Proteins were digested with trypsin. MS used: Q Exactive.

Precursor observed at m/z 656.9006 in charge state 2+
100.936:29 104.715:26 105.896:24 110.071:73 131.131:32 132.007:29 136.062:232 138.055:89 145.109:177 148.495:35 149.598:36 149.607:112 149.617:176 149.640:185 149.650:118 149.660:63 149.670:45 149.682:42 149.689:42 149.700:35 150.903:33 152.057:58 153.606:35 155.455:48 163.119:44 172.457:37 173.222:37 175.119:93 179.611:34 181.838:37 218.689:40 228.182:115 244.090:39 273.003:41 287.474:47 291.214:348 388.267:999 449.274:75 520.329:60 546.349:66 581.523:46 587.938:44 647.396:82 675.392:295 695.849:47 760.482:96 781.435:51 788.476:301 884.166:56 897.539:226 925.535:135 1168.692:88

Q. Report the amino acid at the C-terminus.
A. Residue: lysine (K).

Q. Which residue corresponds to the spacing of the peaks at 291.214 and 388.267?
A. The spacing comes out at 97.053. That corresponds to proline (P), residue mass 97.053.

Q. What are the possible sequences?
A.
1. (itraq4)-EK(itraq4)ELHPK(itraq4), probability 0.98

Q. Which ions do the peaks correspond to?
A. 110.071 imm(H); 145.109 cleaved tag; 291.214 y1; 388.267 y2; 520.329 y6²⁺; 546.349 b2; 647.396 a3; 675.392 b3; 760.482 a4; 788.476 b4; 897.539 a5; 925.535 b5

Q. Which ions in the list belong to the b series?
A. b2, b3, b4 and b5.

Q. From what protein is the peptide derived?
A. NADH dehydrogenase [ubiquinone] flavoprotein 3, mitochondrial (Ndufv3, Q8BK30), residues 45 to 51.